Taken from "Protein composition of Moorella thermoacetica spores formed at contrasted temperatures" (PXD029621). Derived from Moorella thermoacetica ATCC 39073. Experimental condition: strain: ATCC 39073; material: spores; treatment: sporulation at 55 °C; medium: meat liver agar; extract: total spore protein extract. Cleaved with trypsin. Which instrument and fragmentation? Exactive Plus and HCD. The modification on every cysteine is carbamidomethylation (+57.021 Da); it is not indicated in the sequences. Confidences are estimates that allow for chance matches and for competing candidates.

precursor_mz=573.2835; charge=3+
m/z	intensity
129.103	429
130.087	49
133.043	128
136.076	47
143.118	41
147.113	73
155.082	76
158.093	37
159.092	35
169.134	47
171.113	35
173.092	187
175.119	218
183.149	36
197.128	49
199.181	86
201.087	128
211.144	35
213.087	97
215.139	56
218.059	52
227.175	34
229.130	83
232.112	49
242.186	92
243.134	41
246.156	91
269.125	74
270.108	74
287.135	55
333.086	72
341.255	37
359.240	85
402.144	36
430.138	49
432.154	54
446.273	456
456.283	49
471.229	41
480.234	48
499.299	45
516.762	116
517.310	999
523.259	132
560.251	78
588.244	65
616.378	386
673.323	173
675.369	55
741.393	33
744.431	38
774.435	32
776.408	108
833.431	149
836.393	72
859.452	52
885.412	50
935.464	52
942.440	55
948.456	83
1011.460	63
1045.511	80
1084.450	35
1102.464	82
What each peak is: {"175.119": "y1", "246.156": "y2", "359.240": "y3", "446.273": "y4", "517.310": "y5", "616.378": "y6", "776.408": "y7", "833.431": "y8", "948.456": "y9", "1045.511": "y10", "523.259": "y10++", "242.186": "b2", "341.255": "b3", "456.283": "b4", "885.412": "b8", "942.440": "b9", "1102.464": "b10", "158.093": "y1-NH3", "229.130": "y2-NH3", "499.299": "y5-H2O", "1084.450": "b10-H2O", "143.118": "internal VA-CO", "171.113": "internal VA", "213.087": "internal PN(deam)", "218.059": "internal GC", "270.108": "internal PN(deam)G", "333.086": "internal DGC", "430.138": "internal DGCP", "432.154": "internal VDGC", "133.043": "immonium C(cam)"}
Likeliest peptide: IKVDGCPN(deam)GCVASIAR
Reliability: 98%
Chemical formula: C70H120N22O24S2
Calculated monoisotopic mass: 1716.8287 Da
Precursor mass error: -0.0 ppm
Share of listed intensity explained: 61%
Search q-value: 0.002
Order not fixed by the main ion series: I1-K2, G5-C6